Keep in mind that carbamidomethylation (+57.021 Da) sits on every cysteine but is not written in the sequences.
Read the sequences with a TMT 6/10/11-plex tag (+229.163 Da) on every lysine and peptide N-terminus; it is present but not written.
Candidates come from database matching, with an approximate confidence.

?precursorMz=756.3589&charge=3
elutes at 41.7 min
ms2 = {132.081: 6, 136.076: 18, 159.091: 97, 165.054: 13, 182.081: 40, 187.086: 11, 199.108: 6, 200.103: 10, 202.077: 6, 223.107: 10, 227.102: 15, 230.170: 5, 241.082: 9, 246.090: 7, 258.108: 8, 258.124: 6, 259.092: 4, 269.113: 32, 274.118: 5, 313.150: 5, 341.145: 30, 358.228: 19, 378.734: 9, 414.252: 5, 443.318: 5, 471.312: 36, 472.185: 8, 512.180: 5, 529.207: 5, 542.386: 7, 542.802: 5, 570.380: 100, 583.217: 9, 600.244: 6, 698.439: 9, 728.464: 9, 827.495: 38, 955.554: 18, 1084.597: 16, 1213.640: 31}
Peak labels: 182.08 y_1+ | 269.11 y_2+ | 358.23 b_1+ | 471.31 b_2+ | 570.38 b_3+ | 827.50 b_5+ | 955.55 b_6+ | 1084.60 b_7+ | 1213.64 b_8+ | 443.32 a_2+ | 542.39 a_3+ | 199.11 internal-EP-CO | 200.10 internal-AQ | 227.10 internal-EP | 241.08 internal-EE-H2O | 246.09 internal-NM | 258.11 internal-QE | 258.12 internal-WA | 259.09 internal-EE | 274.12 internal-WS | 341.15 internal-PEN | 472.19 internal-PENM | 529.21 internal-PENMG | 600.24 internal-PENMGA | 136.08 imm(Y) | 159.09 imm(W) | 230.17 cleaved tag
Hits:
  QLVWAQEEPENMGAWSY (confident, 99%)
PTMs: only the fixed ones
Molecular formula: C100[13C]4H148N23[15N]O31S
Precursor error: -0.8 ppm
Share of listed intensity explained: 85%
Bond coverage: 9 of 16
Precursor neutral mass: 2266.055 Da
Termini: one end was not made by the enzyme

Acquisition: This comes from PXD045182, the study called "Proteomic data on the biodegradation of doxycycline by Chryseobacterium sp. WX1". The sample comes from Chryseobacterium sp. P567. Recorded for this sample: strain: WX1; material: cells; time: 24 h; medium: doxycycline degradation medium. The peptides come from proteins digested with trypsin. Instrument = Orbitrap Exploris 480; fragmentation = HCD.